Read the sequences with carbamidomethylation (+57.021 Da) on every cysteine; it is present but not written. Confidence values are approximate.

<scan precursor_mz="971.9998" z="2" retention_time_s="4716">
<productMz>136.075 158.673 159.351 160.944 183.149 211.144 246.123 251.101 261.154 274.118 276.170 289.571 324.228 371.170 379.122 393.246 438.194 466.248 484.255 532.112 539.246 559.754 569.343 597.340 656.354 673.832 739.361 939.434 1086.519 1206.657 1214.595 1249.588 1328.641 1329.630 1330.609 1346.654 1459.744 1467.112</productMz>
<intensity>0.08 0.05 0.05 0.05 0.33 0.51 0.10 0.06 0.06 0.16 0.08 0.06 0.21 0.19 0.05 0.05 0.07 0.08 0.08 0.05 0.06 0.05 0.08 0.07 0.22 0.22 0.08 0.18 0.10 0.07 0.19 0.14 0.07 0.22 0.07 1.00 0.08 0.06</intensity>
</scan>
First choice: SWPILPPQDTSLAEFKN
Certainty: probable
Formula: C90H135N21O27
Monoisotopic mass: 1941.9836 Da
Mass error: +0.7 ppm
Protein: Uncharacterized protein (ASPBRDRAFT_179032, A0A1L9UH85)
Protein positions: 124-140
Measured neutral mass: 1941.985 Da
Order not fixed by the main ion series: S1-W2, P6-F15, K16-N17
What each peak is:
int(PI-CO): 183.149
int(PI): 211.144
a2: 246.123
y2: 261.154
b2: 274.118
int(FK): 276.170
int(PIL): 324.228
b3: 371.170
int(PPQD): 438.194
b4-H2O: 466.248
b4: 484.255
int(PPQDT): 539.246
a5: 569.343
b5: 597.340
y12 2+: 673.832
y12-H2O: 1328.641
y12-NH3: 1329.630
y12: 1346.654
y13: 1459.744

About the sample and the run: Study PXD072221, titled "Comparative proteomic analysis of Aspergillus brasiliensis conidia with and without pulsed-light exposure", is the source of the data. The sample comes from Aspergillus brasiliensis CBS 101740. Conditions of this sample: strain: CBS 101740; material: conidia; treatment: pulsed light; dose: 1.24 J/cm2. The peptides result from digestion with trypsin. Instrument | Q Exactive HF.